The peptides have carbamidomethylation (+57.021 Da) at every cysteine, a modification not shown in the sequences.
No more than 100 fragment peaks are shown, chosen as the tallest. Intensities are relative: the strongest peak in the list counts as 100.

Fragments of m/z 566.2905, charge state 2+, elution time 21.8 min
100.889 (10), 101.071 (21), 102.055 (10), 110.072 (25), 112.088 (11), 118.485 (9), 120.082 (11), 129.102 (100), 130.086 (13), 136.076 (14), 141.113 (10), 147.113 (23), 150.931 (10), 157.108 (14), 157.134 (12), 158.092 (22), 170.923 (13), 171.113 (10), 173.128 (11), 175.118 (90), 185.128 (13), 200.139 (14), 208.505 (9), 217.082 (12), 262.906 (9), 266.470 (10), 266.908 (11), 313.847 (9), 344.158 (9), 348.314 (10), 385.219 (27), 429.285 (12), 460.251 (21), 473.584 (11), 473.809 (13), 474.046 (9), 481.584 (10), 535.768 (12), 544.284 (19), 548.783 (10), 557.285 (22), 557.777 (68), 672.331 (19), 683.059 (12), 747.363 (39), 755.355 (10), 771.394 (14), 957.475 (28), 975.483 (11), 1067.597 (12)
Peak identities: 175.118 -> y1, 460.251 -> y4, 747.363 -> y7, 975.483 -> y9, 385.219 -> b3, 672.331 -> b6, 771.394 -> b7, 157.108 -> y1-H2O, 158.092 -> y1-NH3, 344.158 -> y3-NH3, 557.285 -> p-H2O^2, 557.777 -> p-NH3^2, 102.055 -> imm E, 112.088 -> imm R-NH3
Call: RIDTGEVGER, probability 99%
Modified residues: none
Chemical formula: C45H78N16O18
Calculated mass: 1130.5680 Da
Precursor error: -1.4 ppm
Cleavages seen: 5 of 9
Observed mass: 1130.566 Da
Stretches of unproven order: I2-D3, T4-E6, G8-E9

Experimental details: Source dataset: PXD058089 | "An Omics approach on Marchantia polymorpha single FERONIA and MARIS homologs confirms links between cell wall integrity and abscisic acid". Sample species: Marchantia polymorpha. Sample details: run type: fraction series; material: thallus with rhizoids; pooled conditions: Tak-1, Tak-2, Mpfer-1, Mpmri-1; extract: strong cation exchange fractionation; fraction: SCX fraction 8. The peptides come from proteins digested with trypsin. The measurements used Q Exactive Plus as the mass spectrometer and HCD for fragmentation.